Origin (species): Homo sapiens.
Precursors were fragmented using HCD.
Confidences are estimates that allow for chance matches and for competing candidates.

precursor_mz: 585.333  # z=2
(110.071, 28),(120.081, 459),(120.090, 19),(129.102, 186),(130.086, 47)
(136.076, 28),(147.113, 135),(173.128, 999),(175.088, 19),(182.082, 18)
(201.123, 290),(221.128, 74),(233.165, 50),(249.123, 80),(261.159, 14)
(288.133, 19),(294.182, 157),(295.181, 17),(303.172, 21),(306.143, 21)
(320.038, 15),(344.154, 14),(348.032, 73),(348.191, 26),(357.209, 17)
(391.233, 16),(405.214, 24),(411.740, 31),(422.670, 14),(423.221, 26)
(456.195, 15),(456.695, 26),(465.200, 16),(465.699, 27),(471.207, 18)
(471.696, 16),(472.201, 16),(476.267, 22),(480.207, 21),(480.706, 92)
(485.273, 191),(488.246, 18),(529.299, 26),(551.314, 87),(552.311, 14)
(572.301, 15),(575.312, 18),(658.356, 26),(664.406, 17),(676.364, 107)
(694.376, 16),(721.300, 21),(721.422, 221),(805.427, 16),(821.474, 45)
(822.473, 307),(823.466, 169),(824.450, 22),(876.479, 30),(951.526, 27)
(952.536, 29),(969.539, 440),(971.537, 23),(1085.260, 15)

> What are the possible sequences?
1. SIFTGIKEFK | 0.99

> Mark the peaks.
{"y1": 147.113, "y2": 294.182, "y3": 423.221, "y4": 551.314, "y5": 664.406, "y6": 721.422, "y7": 822.473, "y7^2": 411.740, "y8": 969.539, "y8^2": 485.273, "b2": 201.123, "b3": 348.191, "b8": 876.479, "y1-H2O": 129.102, "y1-NH3": 130.086, "y3-H2O": 405.214, "y8-H2O": 951.526, "y8-H2O^2": 476.267, "b5-H2O": 488.246, "a2": 173.128, "internal FT-CO": 221.128, "internal IF-CO": 233.165, "internal FT": 249.123, "internal IF": 261.159, "internal FTG-H2O": 288.133, "internal FTG": 306.143, "immonium F": 120.081, "y8-H2O+i": 952.536}